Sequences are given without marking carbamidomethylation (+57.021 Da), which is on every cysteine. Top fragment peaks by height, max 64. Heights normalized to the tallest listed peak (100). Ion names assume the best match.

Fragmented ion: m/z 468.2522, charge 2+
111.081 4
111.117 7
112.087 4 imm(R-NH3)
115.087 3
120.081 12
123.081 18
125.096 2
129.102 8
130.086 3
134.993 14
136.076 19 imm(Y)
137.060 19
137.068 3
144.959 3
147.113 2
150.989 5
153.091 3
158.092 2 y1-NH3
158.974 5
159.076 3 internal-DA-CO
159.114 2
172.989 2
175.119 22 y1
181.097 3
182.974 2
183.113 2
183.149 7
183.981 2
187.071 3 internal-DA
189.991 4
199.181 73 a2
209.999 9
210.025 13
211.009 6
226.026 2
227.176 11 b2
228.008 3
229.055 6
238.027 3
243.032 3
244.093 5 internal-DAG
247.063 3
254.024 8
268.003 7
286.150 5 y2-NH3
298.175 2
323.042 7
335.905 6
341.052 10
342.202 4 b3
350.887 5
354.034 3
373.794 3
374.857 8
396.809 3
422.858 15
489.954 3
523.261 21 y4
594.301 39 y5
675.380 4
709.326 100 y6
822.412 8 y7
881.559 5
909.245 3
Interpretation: LLDAGYQR
Confidence: secure, 99%
Elemental formula: C41H66N12O13 | Monoisotopic mass: 934.4872 Da | Precursor mass error: +2.8 ppm | Bonds covered: 5 of 7 | Species: Synechococcus elongatus | Measured neutral mass: 934.490 Da

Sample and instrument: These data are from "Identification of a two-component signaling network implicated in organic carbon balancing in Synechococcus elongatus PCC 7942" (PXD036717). The origin of the sample is Synechococcus elongatus PCC 7942 = FACHB-805. Conditions of this sample: strain: PCC 7942; material: cells; genotype: sucrose export strain (CscB-SPS); extract: streptavidin-enriched biotinylated proteins; comparison: ManS-APEX2 bait versus parent strain without fusion. Digestion was done with trypsin. Acquired on Q Exactive. Processing: isotope clusters collapsed and converted to charge 1; other peaks left as measured.